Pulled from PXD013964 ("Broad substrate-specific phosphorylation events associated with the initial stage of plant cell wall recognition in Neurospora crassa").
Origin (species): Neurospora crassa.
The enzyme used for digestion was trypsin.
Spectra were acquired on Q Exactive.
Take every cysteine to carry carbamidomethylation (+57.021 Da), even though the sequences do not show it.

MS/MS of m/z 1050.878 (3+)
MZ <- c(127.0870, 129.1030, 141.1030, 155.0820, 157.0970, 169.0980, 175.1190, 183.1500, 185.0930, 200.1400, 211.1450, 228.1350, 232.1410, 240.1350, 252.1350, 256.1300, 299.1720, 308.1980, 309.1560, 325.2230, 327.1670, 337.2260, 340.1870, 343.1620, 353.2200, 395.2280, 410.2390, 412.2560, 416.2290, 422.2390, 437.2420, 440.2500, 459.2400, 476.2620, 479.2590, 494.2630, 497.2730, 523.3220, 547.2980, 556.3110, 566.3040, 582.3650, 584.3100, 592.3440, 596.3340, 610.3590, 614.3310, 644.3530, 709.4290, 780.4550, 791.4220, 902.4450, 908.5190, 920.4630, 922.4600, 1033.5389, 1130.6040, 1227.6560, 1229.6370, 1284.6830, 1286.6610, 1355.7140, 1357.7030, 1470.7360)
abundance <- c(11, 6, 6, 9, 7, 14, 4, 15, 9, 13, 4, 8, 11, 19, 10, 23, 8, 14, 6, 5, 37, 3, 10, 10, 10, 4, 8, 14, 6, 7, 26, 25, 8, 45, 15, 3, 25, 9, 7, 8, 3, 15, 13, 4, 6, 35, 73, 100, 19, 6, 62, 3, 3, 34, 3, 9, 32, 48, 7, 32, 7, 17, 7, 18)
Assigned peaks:
int(GP-CO)	127.09
int(PA-CO)	141.10
int(GP)	155.08
a2	157.10
int(PA)	169.10
y1	175.12
int(PI-CO)	183.15
b2	185.09
int(PI)	211.15
a3	228.14
y2	232.14
int(PAA)	240.14
int(GPP)	252.14
b3	256.13
a4	299.17
int(PPI)	308.20
b4-H2O	309.16
b4	327.17
int(PIE)	340.19
int(NID)	343.16
int(PAAL)	353.22
int(PAALG)	410.24
a5	412.26
b5-H2O	422.24
int(PPIE)	437.24
b5	440.25
y4-NH3	459.24
y4	476.26
b6-H2O	479.26
b6	497.27
int(PAALGI)	523.32
y5	547.30
a7	582.37
int(PPIEF)	584.31
b7-H2O	592.34
b7	610.36
y11++	614.33
y6	644.35
b8	709.43
b9	780.46
y7	791.42
y8-H2O	902.45
b10	908.52
y8	920.46
y9	1033.54
y10	1130.60
y11	1227.66
y12	1284.68
y13	1355.71
y14	1470.74
Ranked matches:
1) SPAALGIVAQSSNTGVNIDAGPPIEFPAPFGR - 99%
Mods: none
Molecular formula: C141H220N38O44
Calculated monoisotopic mass: 3149.6146 Da
Explained intensity: 92%
Backbone bonds with an ion: 22 of 31
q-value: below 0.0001
From protein: ATP citrate synthase (NCU06783, V5IN52)
Measured neutral mass: 3149.612 Da